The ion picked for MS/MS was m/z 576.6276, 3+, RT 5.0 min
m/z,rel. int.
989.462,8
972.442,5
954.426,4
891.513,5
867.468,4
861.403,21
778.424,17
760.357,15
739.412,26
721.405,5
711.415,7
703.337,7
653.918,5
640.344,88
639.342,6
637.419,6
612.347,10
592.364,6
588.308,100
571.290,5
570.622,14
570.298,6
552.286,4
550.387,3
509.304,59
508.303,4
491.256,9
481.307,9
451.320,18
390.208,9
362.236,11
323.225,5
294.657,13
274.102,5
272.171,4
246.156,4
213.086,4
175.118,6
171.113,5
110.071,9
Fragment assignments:
175.118 y1
213.086 DP internal
274.102 TGD internal
294.657 y6^2
362.236 b1
390.208 y4
481.307 a2
491.256 y5
509.304 b2
570.298 y6-18
570.622 p-18^3
588.308 y6
612.347 a3
640.344 b3
703.337 y7
711.415 a4
721.405 b4-18
739.412 b4
760.357 y8
861.403 y9
867.468 b5
972.442 y10-17
989.462 y10
Sequence: [+304.2071]-GFMVQTGDPTGTGR
Match confidence: high
Modified residues: a TMTpro tag on the N-terminus; Formula: C67[13C]7H119N19[15N]2O24S; Error: -1.4 ppm; Bond coverage: 11 of 13; Taxon: Homo sapiens; Observed mass: 1726.861 Da

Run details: In terms of species, the sample is from Homo sapiens. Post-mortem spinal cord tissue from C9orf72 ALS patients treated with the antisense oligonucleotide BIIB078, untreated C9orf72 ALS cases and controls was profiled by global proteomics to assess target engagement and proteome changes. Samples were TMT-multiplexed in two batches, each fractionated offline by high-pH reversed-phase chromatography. Sample details: run type: fraction series; material: spinal cord tissue; extract: high-pH reversed-phase peptide fraction; fraction: 86. Proteolytic enzyme: trypsin. Note that the data were acquired on Orbitrap Astral with HCD fragmentation.